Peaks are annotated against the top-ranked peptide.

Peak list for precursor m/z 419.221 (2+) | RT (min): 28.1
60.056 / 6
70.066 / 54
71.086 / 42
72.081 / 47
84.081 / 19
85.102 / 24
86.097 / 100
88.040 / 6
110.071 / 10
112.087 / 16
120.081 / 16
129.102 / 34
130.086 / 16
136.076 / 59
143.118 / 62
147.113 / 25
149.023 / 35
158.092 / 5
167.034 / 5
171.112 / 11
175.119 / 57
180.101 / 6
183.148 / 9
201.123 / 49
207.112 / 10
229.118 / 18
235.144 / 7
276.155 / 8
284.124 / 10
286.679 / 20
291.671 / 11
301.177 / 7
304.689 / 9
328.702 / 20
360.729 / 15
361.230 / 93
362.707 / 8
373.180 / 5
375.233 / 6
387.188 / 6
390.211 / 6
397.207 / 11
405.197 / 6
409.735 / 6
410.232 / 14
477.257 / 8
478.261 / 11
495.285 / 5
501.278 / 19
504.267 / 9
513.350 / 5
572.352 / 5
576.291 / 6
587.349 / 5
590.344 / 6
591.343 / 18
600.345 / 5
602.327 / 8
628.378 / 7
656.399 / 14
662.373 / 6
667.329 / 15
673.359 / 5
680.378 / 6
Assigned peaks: y1 +K 147.113; y2 +E 276.155; y3 +E 405.197; y4 +V 504.267; y5 +Y 667.329; b2 +GL 171.112; y1-18 129.102; y1-17 130.086; y3-18 387.188; a2 143.118; imm. V 72.081; imm. K-17 84.081; imm. L/I 86.097; imm. Y 136.076
ID: GLYVEEK (0.98)
Formula: C38H60N8O13; Theoretical neutral mass: 836.4280 Da; From protein: Elongation factor-like GTPase 1 (EFL1, Q7Z2Z2); Position in protein: 1099-1105; Protein's organism: Homo sapiens; Residues the ladder does not order: G1-L2

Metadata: Species sampled: Homo sapiens. The study asks which proteins interact with the previously uncharacterised protein CYYR1. HEK293 cells were transfected with GFP-CYYR1 or GFP alone, and lysates were purified on GFP-Trap resin and compared by label-free quantitative proteomics, with five biological replicates per condition. GFP-Trap pull-down from transfected HEK293 lysates, on-bead trypsin/LysC digestion, C18 StageTip desalting; nanoLC (50 cm C18, 91 min gradient) on Q Exactive HF-X, data-dependent top-20 HCD, label-free quantification. Experimental condition: strain: HEK293; material: cell lysate; extract: GFP-Trap affinity pull-down. Enzyme: trypsin. Instrument used: Q Exactive HF-X. Fragmentation used: HCD.